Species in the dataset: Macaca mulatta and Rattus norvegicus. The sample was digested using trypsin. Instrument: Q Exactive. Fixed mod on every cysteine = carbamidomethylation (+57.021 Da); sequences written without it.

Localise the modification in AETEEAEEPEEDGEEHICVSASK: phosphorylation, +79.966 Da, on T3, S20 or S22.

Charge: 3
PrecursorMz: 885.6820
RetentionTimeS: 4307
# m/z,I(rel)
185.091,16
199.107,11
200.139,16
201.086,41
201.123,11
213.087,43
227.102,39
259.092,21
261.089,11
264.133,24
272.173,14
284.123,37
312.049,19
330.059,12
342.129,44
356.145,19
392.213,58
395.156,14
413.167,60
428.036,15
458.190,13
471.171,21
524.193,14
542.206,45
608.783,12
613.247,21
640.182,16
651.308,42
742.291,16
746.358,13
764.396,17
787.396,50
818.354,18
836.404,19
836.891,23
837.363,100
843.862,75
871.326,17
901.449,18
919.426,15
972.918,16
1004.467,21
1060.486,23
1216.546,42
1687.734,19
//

It is on T3, making the peptide AET[Phospho]EEAEEPEEDGEEHICVSASK. y(4) at 392.213, y(15)^2+ at 843.862 and y(11) at 1216.546: consistent with T3, not with S20. A fit to y(4) at 392.213, y(15)^2+ at 843.862 and y(11) at 1216.546 is obtained with T3 and not with S22.

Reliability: firm
Peak identities: y(4) = 392.213; y(6) = 651.308; y(7) = 764.396; y(8) = 901.449; y(11) = 1216.546; y(11)^2+ = 608.783; y(15)^2+ = 843.862; y(17)^2+ = 972.918; b(2) = 201.086; b(5) = 640.182; b(3)-H3PO4 = 284.123; b(4)-H3PO4 = 413.167; b(5)-H3PO4 = 542.206; b(6)-H3PO4 = 613.247; b(7)-H3PO4 = 742.291; b(8)-H3PO4 = 871.326; internal-EP-CO = 199.107; internal-EP = 227.102; internal-EE = 259.092; internal-EEP = 356.145; internal-PEED = 471.171